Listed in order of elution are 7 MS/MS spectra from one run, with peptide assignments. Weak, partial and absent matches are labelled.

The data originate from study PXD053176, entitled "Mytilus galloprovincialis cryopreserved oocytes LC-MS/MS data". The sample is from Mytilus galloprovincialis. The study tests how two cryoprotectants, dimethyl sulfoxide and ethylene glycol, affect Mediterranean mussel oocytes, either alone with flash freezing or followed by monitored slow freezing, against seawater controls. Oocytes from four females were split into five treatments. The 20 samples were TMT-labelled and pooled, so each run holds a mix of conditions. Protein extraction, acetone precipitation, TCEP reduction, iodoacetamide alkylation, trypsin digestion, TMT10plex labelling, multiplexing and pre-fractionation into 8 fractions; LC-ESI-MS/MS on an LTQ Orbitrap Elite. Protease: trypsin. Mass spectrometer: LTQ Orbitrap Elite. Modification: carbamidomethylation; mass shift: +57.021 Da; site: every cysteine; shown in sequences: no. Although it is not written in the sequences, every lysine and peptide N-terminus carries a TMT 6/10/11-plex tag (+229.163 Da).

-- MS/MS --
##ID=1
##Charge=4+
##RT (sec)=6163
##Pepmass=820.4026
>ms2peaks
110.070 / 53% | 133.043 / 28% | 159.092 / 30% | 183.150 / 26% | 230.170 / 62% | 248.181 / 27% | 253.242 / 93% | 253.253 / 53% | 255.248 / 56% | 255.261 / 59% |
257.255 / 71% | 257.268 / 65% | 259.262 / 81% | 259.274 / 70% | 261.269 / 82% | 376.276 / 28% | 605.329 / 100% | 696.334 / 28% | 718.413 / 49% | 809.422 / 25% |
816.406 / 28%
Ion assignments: none made
Ranking: no confident match

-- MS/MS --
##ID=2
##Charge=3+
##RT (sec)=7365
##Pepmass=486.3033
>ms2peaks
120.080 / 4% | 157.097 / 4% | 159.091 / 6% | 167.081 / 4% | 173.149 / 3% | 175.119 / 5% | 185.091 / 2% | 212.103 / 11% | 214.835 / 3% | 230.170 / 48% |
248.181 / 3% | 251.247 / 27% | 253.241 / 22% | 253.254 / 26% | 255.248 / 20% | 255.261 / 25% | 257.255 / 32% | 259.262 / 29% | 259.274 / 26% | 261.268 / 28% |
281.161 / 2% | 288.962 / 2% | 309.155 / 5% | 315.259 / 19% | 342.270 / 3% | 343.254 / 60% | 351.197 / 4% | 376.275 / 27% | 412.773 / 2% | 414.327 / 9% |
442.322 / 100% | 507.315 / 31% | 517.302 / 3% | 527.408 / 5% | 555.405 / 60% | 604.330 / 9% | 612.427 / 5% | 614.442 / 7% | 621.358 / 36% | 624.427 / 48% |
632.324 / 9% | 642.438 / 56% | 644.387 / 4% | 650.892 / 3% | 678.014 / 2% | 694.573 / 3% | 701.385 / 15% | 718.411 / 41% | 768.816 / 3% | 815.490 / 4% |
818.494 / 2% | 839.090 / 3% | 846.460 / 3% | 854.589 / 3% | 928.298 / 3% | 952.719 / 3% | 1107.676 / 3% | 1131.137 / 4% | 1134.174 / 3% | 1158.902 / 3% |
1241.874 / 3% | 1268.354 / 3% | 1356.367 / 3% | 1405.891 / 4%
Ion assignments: 376.28 y1 | 507.32 y2 | 621.36 y3 | 718.41 y4 | 343.25 b1 | 442.32 b2 | 555.41 b3 | 642.44 b4 | 604.33 y3-NH3 | 701.39 y4-NH3 | 351.20 y4-NH3^2 | 624.43 b4-H2O | 315.26 a1 | 414.33 a2 | 527.41 a3 | 614.44 a4 | 157.10 internal SP-CO | 167.08 internal SP-H2O | 185.09 internal SP | 212.10 internal PN | 309.16 internal PPN | 230.17 intact tag
Ranking:
1) IVISPPNMK - 99%
Calculated mass: 1455.8889 Da
Precursor error: -0.6 ppm
Share of listed intensity explained: 63%

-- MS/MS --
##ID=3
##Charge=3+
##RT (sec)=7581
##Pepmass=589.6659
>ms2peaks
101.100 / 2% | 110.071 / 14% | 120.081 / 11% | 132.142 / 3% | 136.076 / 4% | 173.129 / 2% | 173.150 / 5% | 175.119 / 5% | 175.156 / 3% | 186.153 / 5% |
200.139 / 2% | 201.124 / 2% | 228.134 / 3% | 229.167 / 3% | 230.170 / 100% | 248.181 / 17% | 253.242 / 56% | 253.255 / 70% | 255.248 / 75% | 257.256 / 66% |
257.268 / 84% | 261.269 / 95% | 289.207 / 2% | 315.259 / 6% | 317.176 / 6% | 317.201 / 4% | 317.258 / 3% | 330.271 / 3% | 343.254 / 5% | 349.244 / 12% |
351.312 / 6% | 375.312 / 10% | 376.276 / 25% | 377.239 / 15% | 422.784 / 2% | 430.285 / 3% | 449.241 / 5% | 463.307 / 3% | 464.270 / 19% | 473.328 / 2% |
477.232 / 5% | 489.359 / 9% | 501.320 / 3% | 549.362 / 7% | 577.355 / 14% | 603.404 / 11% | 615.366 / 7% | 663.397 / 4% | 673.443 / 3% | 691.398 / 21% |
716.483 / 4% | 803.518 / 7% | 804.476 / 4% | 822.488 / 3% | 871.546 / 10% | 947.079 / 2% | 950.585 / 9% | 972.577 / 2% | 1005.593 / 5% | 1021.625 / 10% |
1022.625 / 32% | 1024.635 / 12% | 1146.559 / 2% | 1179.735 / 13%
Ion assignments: none made
Ranking: unidentified

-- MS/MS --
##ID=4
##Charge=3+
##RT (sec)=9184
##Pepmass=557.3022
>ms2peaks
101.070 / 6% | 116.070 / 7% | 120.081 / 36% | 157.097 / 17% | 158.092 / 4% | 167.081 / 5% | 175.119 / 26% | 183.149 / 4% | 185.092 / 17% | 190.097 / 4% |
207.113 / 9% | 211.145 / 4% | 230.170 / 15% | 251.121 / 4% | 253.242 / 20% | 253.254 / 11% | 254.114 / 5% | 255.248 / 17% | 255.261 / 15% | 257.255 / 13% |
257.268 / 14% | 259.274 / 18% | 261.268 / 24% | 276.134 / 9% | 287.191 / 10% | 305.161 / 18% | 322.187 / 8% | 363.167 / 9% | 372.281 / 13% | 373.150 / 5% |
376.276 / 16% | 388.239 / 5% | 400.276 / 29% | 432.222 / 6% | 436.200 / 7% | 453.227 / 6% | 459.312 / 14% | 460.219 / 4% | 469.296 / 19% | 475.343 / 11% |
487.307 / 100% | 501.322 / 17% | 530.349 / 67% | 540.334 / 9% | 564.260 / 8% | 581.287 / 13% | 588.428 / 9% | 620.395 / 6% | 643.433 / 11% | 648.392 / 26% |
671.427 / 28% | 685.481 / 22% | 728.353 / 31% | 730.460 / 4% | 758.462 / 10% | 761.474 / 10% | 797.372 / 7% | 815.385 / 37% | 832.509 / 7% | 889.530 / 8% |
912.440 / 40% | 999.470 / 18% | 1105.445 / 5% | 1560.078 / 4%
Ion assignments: 175.12 y1 | 322.19 y2 | 453.23 y3 | 581.29 y4 | 728.35 y5 | 815.39 y6 | 912.44 y7 | 999.47 y8 | 287.19 b1 | 400.28 b2 | 487.31 b3 | 671.43 b5 | 758.46 b6 | 158.09 y1-NH3 | 305.16 y2-NH3 | 436.20 y3-NH3 | 564.26 y4-NH3 | 797.37 y6-H2O | 469.30 b3-H2O | 540.33 b4-H2O | 372.28 a2 | 459.31 a3 | 643.43 a5 | 730.46 a6 | 157.10 internal SP-CO | 167.08 internal SP-H2O | 185.09 internal SP | 276.13 internal FQ | 363.17 internal SFQ | 460.22 internal PSFQ | 101.07 Q immonium | 120.08 F immonium | 230.17 intact tag
Ranking:
1) GLSAISPSFQMFR - 99%
Calculated mass: 1668.8861 Da
Precursor error: -0.8 ppm
Share of listed intensity explained: 60%
Likely also present: GTIFLAGPPLVK, charge 3, m/z 557.69; its peaks: 376.28 y1 | 388.24 b2 | 475.34 y2 | 501.32 b3 | 588.43 y3 | 648.39 b4 | 685.48 y4 | 761.47 b5 | 832.51 b6 | 889.53 b7

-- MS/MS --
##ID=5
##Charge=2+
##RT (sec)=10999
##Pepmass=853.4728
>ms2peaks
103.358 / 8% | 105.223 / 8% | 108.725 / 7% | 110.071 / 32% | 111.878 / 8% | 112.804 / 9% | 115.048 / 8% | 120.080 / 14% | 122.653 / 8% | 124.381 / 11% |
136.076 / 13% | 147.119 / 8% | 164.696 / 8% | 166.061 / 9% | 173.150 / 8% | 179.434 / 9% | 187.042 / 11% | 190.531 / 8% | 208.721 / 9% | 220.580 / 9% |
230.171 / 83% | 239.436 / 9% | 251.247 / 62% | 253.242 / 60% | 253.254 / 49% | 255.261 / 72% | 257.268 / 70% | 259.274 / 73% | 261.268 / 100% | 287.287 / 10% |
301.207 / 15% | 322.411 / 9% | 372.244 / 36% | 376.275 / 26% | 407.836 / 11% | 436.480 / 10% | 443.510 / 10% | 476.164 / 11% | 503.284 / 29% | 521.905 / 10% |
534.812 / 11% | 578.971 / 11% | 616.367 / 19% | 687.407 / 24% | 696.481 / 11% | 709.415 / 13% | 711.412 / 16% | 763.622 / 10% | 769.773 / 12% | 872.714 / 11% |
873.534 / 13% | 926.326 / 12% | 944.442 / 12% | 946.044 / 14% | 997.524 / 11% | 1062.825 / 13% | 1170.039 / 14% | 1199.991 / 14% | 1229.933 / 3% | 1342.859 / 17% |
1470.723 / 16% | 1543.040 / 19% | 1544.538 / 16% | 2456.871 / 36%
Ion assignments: 376.28 y1 | 709.42 y4 | 301.21 b1 | 372.24 b2 | 503.28 b3 | 616.37 b4 | 687.41 b5 | 120.08 F immonium | 136.08 Y immonium | 230.17 intact tag
Ranking:
1) AAMLAYFFADK - 85%
Calculated mass: 1704.9315 Da
Precursor error: -0.3 ppm
Share of listed intensity explained: 21%

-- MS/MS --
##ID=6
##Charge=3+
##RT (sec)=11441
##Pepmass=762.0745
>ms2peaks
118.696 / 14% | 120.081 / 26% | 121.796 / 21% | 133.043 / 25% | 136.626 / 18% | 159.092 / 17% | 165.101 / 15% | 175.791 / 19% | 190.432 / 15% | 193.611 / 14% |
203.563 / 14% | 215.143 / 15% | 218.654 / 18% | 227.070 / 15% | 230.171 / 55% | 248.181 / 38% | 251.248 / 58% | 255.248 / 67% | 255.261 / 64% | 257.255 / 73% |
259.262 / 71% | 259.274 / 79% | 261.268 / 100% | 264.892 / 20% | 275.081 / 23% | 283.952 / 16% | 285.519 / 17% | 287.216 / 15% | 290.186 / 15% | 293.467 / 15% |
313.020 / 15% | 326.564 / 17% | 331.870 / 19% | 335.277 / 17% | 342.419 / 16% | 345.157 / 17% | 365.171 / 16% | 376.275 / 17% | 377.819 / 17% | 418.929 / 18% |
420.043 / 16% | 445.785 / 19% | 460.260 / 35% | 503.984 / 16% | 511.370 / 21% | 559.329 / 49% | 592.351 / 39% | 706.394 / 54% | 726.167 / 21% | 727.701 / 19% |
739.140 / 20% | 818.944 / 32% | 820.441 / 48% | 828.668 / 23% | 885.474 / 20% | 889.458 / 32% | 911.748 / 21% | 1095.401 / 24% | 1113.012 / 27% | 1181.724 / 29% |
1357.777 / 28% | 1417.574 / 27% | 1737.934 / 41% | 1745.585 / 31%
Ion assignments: 376.28 y1 | 592.35 y3 | 460.26 b2 | 559.33 b3 | 706.39 b4 | 820.44 b5 | 120.08 F immonium | 133.04 C(cam) immonium | 230.17 intact tag
Ranking:
1) TEVFNCLINCLVTDK - 65%

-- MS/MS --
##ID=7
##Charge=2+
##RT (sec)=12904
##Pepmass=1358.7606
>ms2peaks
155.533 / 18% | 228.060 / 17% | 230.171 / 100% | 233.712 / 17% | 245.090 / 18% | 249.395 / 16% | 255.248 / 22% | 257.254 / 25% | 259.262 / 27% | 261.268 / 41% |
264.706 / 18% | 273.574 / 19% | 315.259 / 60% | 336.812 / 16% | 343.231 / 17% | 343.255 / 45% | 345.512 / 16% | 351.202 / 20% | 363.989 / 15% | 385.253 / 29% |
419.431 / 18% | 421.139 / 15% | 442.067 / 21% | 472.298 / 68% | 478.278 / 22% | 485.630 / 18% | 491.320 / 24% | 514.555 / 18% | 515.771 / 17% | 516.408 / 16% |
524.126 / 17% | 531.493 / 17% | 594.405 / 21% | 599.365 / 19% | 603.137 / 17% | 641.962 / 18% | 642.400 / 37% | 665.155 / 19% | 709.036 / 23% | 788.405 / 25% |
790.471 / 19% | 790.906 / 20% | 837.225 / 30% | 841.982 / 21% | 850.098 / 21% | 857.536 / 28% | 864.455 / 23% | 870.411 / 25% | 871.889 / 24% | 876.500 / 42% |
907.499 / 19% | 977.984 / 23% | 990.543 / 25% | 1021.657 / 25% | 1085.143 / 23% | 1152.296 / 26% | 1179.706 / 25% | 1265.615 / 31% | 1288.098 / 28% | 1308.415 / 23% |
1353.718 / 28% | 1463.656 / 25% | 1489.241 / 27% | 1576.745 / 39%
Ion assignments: 385.25 y3 | 1353.72 y12 | 343.26 b1 | 472.30 b2 | 642.40 b4 | 876.50 b6 | 990.54 b7 | 315.26 a1 | 230.17 intact tag
Ranking:
1) IELGFSNLIFPAVTICNVNPIR - 90%
Calculated mass: 2715.4985 Da
Precursor error: +3.0 ppm
Share of listed intensity explained: 27%